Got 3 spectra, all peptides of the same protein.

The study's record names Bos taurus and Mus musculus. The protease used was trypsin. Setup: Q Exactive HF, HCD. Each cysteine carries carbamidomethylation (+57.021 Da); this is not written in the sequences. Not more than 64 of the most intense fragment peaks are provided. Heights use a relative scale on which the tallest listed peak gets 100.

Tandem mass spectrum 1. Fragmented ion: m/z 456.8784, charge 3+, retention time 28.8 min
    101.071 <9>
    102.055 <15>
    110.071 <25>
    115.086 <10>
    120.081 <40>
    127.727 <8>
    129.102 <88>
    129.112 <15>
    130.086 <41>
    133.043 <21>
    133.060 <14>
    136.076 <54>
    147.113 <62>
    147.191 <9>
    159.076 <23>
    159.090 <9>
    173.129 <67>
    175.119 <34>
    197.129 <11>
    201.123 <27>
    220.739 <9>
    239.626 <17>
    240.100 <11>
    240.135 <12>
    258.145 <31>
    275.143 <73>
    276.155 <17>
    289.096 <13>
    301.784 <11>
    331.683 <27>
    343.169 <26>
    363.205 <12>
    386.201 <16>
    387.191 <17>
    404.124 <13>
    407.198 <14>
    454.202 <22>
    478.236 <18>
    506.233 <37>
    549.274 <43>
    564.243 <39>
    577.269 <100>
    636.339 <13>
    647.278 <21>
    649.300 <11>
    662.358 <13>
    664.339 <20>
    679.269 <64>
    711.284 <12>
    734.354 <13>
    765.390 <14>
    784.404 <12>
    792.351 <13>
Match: ADRYALDCQEK - very high
Peak annotations: [(101.071, "Imm-Q"), (102.055, "Imm-E"), (129.102, "y1-H2O"), (129.112, "Imm-R"), (130.086, "y1-NH3"), (133.043, "Imm-C(cam)"), (136.076, "Imm-Y"), (147.113, "y1"), (159.076, "a2"), (258.145, "y2-H2O"), (276.155, "y2"), (289.096, "int(CQ)"), (343.169, "b3"), (386.201, "y3-H2O"), (387.191, "y3-NH3"), (404.124, "int(DCQ)"), (478.236, "a4"), (506.233, "b4"), (549.274, "a5"), (564.243, "y4"), (577.269, "b5"), (649.300, "y10(2+)"), (679.269, "y5"), (792.351, "y6")]

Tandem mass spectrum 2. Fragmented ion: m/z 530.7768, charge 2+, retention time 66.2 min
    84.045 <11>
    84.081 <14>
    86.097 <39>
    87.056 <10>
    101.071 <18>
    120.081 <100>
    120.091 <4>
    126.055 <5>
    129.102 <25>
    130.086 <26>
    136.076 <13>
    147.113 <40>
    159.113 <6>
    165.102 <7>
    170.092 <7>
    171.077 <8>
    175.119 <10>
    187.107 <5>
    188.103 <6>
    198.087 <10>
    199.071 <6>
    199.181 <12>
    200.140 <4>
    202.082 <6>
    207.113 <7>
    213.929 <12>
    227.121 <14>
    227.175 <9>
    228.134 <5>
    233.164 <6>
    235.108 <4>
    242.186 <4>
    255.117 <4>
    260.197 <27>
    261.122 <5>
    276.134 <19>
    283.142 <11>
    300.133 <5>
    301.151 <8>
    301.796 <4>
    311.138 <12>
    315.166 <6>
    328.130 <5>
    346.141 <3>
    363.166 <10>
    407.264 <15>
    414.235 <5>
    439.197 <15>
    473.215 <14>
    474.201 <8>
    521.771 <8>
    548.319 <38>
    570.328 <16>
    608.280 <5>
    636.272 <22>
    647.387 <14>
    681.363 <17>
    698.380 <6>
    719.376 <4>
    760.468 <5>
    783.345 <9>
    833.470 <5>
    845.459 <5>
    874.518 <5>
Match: QSFQYFLK - very high
Peak annotations: [(84.045, "Imm-Q-NH3"), (84.081, "Imm-K-NH3"), (86.097, "Imm-L/I"), (101.071, "a1"), (120.081, "Imm-F"), (129.102, "y1-H2O"), (130.086, "y1-NH3"), (136.076, "Imm-Y"), (147.113, "y1"), (188.103, "a2"), (198.087, "b2-H2O"), (199.071, "b2-NH3"), (207.113, "int(SF-CO)"), (235.108, "int(SF)"), (242.186, "y2-H2O"), (260.197, "y2"), (276.134, "int(FQ)"), (283.142, "int(YF-CO)"), (311.138, "int(YF)"), (346.141, "b3-NH3"), (363.166, "b3"), (407.264, "y3"), (439.197, "int(FQY)"), (473.215, "b4-H2O"), (474.201, "b4-NH3"), (521.771, "prec-H2O(2+)"), (570.328, "y4"), (636.272, "b5-H2O"), (681.363, "y5-NH3"), (698.380, "y5"), (783.345, "b6-H2O"), (845.459, "y6")]

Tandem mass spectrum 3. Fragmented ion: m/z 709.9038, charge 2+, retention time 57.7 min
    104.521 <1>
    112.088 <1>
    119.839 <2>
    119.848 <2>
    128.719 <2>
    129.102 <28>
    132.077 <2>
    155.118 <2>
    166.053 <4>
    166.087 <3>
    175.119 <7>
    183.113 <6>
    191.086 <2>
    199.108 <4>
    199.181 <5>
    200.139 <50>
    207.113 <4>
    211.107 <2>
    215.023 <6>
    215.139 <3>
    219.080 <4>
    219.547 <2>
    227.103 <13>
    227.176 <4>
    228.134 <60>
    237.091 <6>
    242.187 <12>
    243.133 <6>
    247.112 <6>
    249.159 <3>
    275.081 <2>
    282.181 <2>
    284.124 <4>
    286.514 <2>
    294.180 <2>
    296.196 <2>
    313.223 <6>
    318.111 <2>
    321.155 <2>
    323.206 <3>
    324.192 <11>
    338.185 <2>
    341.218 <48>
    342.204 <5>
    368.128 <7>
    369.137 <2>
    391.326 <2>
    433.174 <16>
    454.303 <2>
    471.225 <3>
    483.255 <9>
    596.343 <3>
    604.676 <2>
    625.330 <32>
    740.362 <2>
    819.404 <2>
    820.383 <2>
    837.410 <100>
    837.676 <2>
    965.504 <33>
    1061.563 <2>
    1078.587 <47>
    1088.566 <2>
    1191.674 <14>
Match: NLILKPDSSLYR - very high
Peak annotations: [(112.088, "Imm-R-NH3"), (175.119, "y1"), (199.181, "int(LI-CO)"), (200.139, "a2"), (211.107, "b2-NH3"), (227.176, "int(LI)"), (228.134, "b2"), (242.187, "int(LK)"), (313.223, "a3"), (321.155, "y2-NH3"), (323.206, "b3-H2O"), (324.192, "b3-NH3"), (338.185, "y2"), (341.218, "b3"), (454.303, "b4"), (483.255, "y8(2+)"), (596.343, "y10(2+)"), (625.330, "y5"), (740.362, "y6"), (819.404, "y7-H2O"), (820.383, "y7-NH3"), (837.410, "y7"), (965.504, "y8"), (1061.563, "y9-NH3"), (1078.587, "y9"), (1191.674, "y10")]

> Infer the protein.
Regulator of G-protein signaling 9 (Rgs9, O54828, Mus musculus).

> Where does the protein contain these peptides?
NLILKPDSSLYR (91-102), ADRYALDCQEK (175-185), QSFQYFLK (311-318).

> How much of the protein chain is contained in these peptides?
5% of the sequence (31 out of 675 residues).